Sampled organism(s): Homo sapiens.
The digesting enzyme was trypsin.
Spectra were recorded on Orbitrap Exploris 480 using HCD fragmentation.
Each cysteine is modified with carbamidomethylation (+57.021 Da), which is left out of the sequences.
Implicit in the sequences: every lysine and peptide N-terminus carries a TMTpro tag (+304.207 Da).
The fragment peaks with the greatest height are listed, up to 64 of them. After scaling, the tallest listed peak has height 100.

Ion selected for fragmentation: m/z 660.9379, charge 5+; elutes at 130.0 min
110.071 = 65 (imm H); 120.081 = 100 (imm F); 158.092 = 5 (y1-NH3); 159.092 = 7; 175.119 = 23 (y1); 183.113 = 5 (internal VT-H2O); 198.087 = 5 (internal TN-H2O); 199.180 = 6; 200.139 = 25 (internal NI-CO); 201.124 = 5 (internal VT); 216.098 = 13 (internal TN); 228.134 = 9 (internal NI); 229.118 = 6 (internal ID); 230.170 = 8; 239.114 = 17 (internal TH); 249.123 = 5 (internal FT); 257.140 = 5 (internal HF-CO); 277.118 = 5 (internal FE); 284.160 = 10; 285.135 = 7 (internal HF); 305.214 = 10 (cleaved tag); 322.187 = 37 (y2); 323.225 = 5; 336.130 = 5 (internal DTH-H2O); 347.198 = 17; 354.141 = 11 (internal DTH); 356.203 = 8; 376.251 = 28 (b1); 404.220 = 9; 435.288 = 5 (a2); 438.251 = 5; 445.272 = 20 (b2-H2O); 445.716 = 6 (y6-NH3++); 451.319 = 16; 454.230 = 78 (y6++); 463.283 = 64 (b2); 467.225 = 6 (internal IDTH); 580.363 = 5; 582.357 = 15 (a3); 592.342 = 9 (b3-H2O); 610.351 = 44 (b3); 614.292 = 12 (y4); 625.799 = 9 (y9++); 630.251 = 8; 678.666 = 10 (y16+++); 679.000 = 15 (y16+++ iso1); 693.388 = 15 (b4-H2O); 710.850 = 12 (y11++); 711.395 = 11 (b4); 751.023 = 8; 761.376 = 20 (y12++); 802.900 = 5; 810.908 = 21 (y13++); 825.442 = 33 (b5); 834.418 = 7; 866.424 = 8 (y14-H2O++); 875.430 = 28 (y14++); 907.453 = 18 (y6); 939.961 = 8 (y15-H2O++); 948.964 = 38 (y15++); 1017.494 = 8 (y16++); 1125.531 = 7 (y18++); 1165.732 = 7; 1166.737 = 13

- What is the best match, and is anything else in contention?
  ASFTNIIDTHFEVTGLVEDHRYEFR
ID confidence: 99%
Other possibilities: none in contention

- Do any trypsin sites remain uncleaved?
  Number missed: 1, directly after R21.

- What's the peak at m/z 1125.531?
  m/z 1125.531 corresponds to y18++, i.e. the last 18 residues (DTHFEVTGLVEDHRYEFR), charge 2+.

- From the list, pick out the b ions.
  b1, b2, b3, b4 and b5.